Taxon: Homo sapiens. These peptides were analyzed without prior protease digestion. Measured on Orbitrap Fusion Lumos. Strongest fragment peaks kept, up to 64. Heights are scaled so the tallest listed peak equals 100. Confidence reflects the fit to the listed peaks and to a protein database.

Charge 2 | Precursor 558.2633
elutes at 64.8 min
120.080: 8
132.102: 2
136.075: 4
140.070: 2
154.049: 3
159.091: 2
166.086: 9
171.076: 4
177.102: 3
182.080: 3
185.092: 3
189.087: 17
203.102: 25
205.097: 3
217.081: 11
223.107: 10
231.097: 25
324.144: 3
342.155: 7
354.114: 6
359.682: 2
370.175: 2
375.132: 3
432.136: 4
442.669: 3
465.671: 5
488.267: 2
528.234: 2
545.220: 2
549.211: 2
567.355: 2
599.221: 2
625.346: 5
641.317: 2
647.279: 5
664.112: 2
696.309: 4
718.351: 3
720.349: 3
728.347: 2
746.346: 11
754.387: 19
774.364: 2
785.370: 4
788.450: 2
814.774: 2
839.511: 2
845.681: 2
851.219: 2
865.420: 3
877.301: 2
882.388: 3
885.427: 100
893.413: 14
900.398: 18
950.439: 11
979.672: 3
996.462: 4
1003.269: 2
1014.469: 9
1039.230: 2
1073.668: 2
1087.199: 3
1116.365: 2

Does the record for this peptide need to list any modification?
Modifications to report: none.

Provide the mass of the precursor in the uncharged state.
Multiplying (m/z − 1.00728) by 2 gives a neutral mass of 1114.512 Da.

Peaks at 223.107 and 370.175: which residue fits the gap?
The two peaks differ by 147.068; this matches phenylalanine (F), residue mass 147.068.

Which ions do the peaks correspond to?
166.086 y1
223.107 y2
370.175 y3
625.346 y5
754.387 y6
885.427 y7
1014.469 y8
231.097 b2
647.279 b5
324.144 b5(2+)
746.346 b6
893.413 b7
950.439 b8
996.462 y8-18
203.102 a2
718.351 a6
865.420 a7
120.080 immonium F

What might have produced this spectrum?
TEMERVFGF, probability 99%
Likely also present: SEDGSLWHW, 2+, precursor 558.74. Ions: y1 205.097, b2 217.081, y2 342.155, y3 528.234, y4 641.317, y5 728.347, y6 785.370, y7 900.398